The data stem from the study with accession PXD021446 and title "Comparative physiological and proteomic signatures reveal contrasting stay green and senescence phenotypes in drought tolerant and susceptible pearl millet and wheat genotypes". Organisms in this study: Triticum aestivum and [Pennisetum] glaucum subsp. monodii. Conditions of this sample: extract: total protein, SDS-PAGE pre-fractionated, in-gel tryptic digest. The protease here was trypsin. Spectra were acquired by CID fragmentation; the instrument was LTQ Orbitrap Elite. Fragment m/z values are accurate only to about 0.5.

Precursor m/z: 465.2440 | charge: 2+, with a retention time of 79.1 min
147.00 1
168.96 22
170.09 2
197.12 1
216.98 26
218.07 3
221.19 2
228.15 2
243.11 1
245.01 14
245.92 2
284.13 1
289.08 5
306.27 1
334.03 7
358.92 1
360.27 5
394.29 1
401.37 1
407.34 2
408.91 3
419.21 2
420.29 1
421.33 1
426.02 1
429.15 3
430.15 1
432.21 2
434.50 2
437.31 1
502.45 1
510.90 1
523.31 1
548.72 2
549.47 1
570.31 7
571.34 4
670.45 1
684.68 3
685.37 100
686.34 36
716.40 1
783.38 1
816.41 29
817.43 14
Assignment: IMDYFIK
Confidence in the match: likely
Other possibilities: LMDYFIK [long shot]
Leucine and isoleucine cannot be told apart here.
Precursor neutral mass: 928.473 Da
Peaks accounted for for the first candidate:
mz,ion
685.37,y5
686.34,y5 M+1
816.41,y6
216.98,a2
245.01,b2
817.43,y6 M+1
570.31,y4
360.27,b3
408.91,y6²⁺